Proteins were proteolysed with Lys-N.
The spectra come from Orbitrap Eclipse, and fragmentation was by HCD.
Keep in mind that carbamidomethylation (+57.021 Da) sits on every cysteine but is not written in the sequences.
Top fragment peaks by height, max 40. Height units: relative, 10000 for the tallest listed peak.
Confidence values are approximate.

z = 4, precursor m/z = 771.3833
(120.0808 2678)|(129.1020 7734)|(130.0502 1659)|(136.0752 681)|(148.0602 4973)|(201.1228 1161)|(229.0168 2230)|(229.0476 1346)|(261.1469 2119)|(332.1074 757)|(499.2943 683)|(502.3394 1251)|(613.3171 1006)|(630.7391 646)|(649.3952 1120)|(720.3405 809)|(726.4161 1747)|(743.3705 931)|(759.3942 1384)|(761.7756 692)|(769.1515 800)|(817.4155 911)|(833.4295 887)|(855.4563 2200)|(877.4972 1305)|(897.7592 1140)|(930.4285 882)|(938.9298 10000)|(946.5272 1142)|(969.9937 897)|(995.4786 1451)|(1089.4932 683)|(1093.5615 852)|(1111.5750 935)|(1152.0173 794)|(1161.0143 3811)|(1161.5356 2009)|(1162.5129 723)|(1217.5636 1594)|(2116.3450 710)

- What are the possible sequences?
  {"KQLENLEQQKYDDEDISEDIKFLLE": "confident"}

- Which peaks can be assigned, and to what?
  - y1, 148.0602
- y2, 261.1469
- y5, 649.3952
- y7, 877.4972
- y9, 1093.5615
- y18 3+, 743.3705
- b4, 499.2943
- b6, 726.4161
- b7, 855.4563
- b9, 1111.5750
- b12 2+, 759.3942
- b15 2+, 938.9298
- b16 2+, 995.4786
- b19 2+, 1161.0143
- b20 2+, 1217.5636
- y1-H2O, 130.0502
- b2-H2O 2+, 120.0808
- b15-NH3 2+, 930.4285
- b19-H2O 2+, 1152.0173
- int. IS, 201.1228
- int. SED, 332.1074
- int. IKFL, 502.3394
- Imm-Y, 136.0752

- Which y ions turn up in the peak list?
  y1, y2, y5, y7, y9 and y18.